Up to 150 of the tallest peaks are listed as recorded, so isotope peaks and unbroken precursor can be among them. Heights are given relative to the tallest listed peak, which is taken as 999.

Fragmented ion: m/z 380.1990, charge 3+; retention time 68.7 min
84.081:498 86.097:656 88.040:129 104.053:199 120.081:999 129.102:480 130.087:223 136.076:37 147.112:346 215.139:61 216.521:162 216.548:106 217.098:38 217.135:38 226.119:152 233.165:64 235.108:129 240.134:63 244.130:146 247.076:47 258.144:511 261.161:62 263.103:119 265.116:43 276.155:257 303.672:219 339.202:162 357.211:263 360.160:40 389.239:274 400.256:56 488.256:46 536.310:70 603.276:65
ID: DKLMDFLEK
Reliability: 0.99
Modified residues: none
Theoretical neutral mass: 1137.5740 Da
Bonds covered: 7 of 8
From protein: CRISPR-associated endonuclease Cas9 (cas9, Q8DTE3)
Residues: 561-569
Taxon: Streptococcus mutans
Observed mass: 1137.575 Da
Residues whose order the peaks leave open: D1-K2
Peak annotations: [(84.081, "imm(K-NH3)"), (86.097, "imm(L/I)"), (88.040, "a1"), (104.053, "imm(M)"), (120.081, "imm(F)"), (129.102, "y1-H2O"), (130.087, "y1-NH3"), (147.112, "y1"), (226.119, "b2-H2O"), (233.165, "int FL-CO"), (235.108, "int DF-CO"), (244.130, "b2"), (247.076, "int MD"), (258.144, "y2-H2O"), (261.161, "int FL"), (263.103, "int DF"), (276.155, "y2"), (339.202, "b3-H2O"), (357.211, "b3"), (360.160, "int LMD"), (389.239, "y3"), (488.256, "b4"), (536.310, "y4"), (603.276, "b5")]

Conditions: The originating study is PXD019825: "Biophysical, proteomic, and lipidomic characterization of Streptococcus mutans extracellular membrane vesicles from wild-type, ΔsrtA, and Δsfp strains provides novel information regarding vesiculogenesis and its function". Taxon: Streptococcus mutans serotype C. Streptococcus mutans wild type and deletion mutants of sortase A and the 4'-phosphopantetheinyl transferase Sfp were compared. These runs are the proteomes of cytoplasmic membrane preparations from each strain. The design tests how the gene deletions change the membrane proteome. Conditions of this sample: material: cytoplasmic membrane; medium: Terleckyj defined medium; genotype: wild type. The sample was digested using trypsin. Recorded on Q Exactive HF.